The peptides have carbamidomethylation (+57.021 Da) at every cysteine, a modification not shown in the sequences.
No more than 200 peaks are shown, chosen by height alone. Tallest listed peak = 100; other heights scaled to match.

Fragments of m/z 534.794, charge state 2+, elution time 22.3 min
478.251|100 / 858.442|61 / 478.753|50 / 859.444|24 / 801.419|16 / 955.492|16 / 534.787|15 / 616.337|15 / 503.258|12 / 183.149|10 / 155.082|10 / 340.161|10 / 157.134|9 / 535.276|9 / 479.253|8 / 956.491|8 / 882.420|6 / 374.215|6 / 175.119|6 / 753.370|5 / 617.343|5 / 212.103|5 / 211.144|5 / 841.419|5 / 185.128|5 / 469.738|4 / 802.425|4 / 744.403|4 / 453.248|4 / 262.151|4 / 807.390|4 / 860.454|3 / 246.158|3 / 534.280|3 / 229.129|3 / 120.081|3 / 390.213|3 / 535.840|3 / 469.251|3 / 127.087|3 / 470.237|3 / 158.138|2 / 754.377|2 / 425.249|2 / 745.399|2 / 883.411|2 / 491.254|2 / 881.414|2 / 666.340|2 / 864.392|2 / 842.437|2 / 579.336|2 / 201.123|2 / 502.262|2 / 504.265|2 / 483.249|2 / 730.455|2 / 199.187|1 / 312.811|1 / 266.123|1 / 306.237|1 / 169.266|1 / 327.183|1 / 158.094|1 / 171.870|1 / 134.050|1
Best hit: LPGGQLEQAR (confidence 99%)
Modified residues: none
Bond coverage: 9 of 9
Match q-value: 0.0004
From protein: Magnesium transport protein CorA (corA, P0ABI6)
Organism: Escherichia coli
Measured neutral mass: 1067.573 Da
Fragment matches:
| m/z | ion |
|---|---|
| 478.251 | y_9++ |
| 858.442 | y_8 |
| 478.753 | y_9++ iso1 |
| 859.444 | y_8 iso1 |
| 801.419 | y_7 |
| 955.492 | y_9 |
| 616.337 | y_5 |
| 503.258 | y_4 |
| 183.149 | a_2 |
| 155.082 | internal PG |
| 340.161 | internal PGGQ |
| 479.253 | y_9++ iso2 |
| 956.491 | y_9 iso1 |
| 374.215 | y_3 |
| 175.119 | y_1 |
| 617.343 | y_5 iso1 |
| 212.103 | internal PGG |
| 211.144 | b_2 |
| 841.419 | y_8-NH3 |
| 469.738 | y_9-NH3++ |
| 802.425 | y_7 iso1 |
| 744.403 | y_6 |
| 453.248 | b_5 |
| 860.454 | y_8 iso2 |
| 246.158 | y_2 |
| 229.129 | y_2-NH3 |
| 469.251 | y_9-H2O++ |
| 127.087 | internal PG-CO |
| 470.237 | y_9-NH3++ iso1 |
| 425.249 | a_5 |
| 504.265 | y_4 iso1 |
| 158.094 | y_1-NH3 |

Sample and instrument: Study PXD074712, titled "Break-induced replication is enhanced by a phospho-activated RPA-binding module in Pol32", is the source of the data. The study's record names Escherichia coli and Saccharomyces cerevisiae. Conditions of this sample: material: recombinant Trx-Pol32 RBM (aa 248-264) fusion protein expressed in E. coli; treatment: in vitro kinase reaction with TAP-tagged Cka2. The protease here was trypsin. Acquisition details: instrument Orbitrap Exploris 480, fragmentation HCD.